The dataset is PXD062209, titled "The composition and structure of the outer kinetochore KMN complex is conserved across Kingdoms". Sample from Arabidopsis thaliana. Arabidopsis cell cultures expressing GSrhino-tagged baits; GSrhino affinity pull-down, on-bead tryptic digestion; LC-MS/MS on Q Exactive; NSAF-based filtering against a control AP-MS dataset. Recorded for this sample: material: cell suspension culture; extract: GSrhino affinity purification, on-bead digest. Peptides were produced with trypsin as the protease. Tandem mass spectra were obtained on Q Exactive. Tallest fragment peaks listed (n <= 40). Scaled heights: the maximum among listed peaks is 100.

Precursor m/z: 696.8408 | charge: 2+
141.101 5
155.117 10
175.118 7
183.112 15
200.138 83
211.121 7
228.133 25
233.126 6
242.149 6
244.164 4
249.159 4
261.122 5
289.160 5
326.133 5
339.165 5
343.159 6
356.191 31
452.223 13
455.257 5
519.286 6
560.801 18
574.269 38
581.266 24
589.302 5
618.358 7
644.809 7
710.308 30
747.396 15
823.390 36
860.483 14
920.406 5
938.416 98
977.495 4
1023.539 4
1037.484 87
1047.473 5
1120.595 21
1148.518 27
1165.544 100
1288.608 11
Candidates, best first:
1. NIQVDLEEYNR, 99%
Chemical formula: C59H93N17O22; Calculated mass: 1391.6681 Da; Mass error: -0.8 ppm; Share of listed intensity explained: 78%; Backbone bonds with an ion: 9 of 10
Matched peaks:
141.101 5 unknown
155.117 10 unknown
175.118 7 y(1)
183.112 15 unknown
200.138 83 a(2)
211.121 7 unknown
228.133 25 b(2)
233.126 6 unknown
242.149 6 int(IQ)
244.164 4 unknown
249.159 4 unknown
261.122 5 unknown
289.160 5 y(2)
326.133 5 unknown
339.165 5 b(3)-NH3
343.159 6 int(QVD)
356.191 31 b(3)
452.223 13 y(3)
455.257 5 b(4)
519.286 6 unknown
560.801 18 unknown
574.269 38 y(9)-H2O 2+
581.266 24 y(4)
589.302 5 unknown
618.358 7 unknown
644.809 7 unknown
710.308 30 y(5)
747.396 15 unknown
823.390 36 y(6)
860.483 14 unknown
920.406 5 y(7)-H2O
938.416 98 y(7)
977.495 4 unknown
1023.539 4 unknown
1037.484 87 y(8)
1047.473 5 unknown
1120.595 21 unknown
1148.518 27 y(9)-NH3
1165.544 100 y(9)
1288.608 11 unknown